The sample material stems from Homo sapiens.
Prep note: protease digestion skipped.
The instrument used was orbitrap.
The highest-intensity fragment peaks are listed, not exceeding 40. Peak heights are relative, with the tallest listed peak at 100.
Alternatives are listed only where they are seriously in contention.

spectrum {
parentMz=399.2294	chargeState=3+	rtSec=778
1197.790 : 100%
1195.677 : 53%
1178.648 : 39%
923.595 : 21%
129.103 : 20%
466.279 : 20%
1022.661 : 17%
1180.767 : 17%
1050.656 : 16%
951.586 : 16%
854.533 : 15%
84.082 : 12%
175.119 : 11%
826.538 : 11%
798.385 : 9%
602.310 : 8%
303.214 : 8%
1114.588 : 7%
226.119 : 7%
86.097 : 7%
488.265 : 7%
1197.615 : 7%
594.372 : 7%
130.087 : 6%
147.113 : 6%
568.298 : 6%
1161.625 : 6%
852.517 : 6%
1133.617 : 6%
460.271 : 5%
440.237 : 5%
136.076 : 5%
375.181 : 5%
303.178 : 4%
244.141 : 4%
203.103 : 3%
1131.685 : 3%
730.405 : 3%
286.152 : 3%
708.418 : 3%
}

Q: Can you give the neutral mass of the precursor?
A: By the relation M = (m/z − 1.00728) × 3, M is 1194.666 Da.

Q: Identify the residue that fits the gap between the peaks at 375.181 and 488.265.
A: Difference 113.084, in line with leucine or isoleucine (L/I) (residue mass 113.084).

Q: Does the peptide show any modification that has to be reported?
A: None.

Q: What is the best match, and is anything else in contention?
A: SRMINKYKR (high, 99%)

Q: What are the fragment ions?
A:
1195.68 → precursor
466.28 → y3
84.08 → Imm-K-17
175.12 → y1
602.31 → b5
303.21 → y2
86.10 → Imm-L/I
488.27 → b4
594.37 → y4
460.27 → a4
136.08 → Imm-Y
375.18 → b3
244.14 → b2
730.41 → b6
708.42 → y5

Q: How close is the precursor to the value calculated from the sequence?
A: Compared with the calculated m/z (399.2291), the error amounts to +0.7 ppm.

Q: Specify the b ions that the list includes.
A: b2, b3, b4, b5 and b6.